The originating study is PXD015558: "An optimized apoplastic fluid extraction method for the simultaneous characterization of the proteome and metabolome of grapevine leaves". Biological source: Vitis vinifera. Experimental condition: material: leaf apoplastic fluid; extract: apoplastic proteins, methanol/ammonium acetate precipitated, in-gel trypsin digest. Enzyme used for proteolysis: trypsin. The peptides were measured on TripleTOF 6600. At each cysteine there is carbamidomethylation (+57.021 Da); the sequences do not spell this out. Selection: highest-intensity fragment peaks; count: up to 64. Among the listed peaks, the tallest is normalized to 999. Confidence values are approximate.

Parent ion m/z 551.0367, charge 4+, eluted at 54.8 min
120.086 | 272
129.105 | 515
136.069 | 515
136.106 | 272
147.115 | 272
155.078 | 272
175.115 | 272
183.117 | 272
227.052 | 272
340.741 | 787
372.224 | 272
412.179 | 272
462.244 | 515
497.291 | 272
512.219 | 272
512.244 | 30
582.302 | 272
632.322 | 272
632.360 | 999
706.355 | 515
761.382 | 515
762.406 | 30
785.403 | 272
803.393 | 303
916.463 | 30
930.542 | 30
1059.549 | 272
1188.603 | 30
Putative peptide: SDFVKEPIPENALEGLWTR (prob. 0.99)
Modifications: none; Formula: C100H153N25O31; Calculated mass: 2200.1164 Da; Error: +0.6 ppm; Neutral mass: 2200.118 Da
Peak identities:
120.086 | 272 = unassigned
129.105 | 515 = unassigned
136.069 | 515 = unassigned
136.106 | 272 = unassigned
147.115 | 272 = unassigned
155.078 | 272 = unassigned
175.115 | 272 = y1
183.117 | 272 = unassigned
227.052 | 272 = unassigned
340.741 | 787 = unassigned
372.224 | 272 = unassigned
412.179 | 272 = internal PENA
462.244 | 515 = y3
497.291 | 272 = unassigned
512.219 | 272 = unassigned
512.244 | 30 = unassigned
582.302 | 272 = unassigned
632.322 | 272 = unassigned
632.360 | 999 = y5
706.355 | 515 = b6
761.382 | 515 = y6
762.406 | 30 = unassigned
785.403 | 272 = b14^2+
803.393 | 303 = b7
916.463 | 30 = b8
930.542 | 30 = unassigned
1059.549 | 272 = y9
1188.603 | 30 = y10